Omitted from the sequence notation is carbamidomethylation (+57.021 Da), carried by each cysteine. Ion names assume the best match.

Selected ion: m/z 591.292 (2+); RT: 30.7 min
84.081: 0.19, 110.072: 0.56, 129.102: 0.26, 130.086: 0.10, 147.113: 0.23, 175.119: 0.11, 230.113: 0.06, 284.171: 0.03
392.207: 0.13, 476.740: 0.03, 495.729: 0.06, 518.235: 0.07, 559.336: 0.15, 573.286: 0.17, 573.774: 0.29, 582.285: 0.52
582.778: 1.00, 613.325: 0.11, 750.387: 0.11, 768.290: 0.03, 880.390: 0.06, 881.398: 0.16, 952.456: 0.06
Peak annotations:
mz,ion
147.113,y1+ +K
284.171,y2+ +H
613.325,y5+ +SEL
750.387,y6+ +H
952.456,y8+ +AM
476.740,y8++
230.113,b2+ +QT
518.235,b9++
129.102,y1-H2O+
130.086,y1-NH3+
768.290,b7-NH3+
880.390,b8-H2O+
582.285,precursor-H2O++
582.778,precursor-NH3++
84.081,imm K-NH3
110.072,imm H
Call: QTAMHSELHK
Confidence in the match: very high
Modifications: none; Chemical formula: C49H80N16O16S; Calculated monoisotopic mass: 1180.5659 Da; Source protein: Glyceraldehyde-3-phosphate dehydrogenase (gapB, Q88KZ0); Location: 409-418

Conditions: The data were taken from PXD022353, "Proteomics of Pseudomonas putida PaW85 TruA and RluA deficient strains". Sample species: Pseudomonas putida KT2440. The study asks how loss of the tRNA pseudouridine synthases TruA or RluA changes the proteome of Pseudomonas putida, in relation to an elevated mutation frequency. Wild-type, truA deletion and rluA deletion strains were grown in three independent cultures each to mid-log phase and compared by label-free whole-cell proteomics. Experimental condition: strain: PaW85 (KT2440 isogenic); material: whole cells; genotype: truA deletion; medium: M9 glucose + casamino acids; time: mid-log phase. Proteins were cut into peptides with trypsin. What were the spectra measured on? LTQ Orbitrap XL.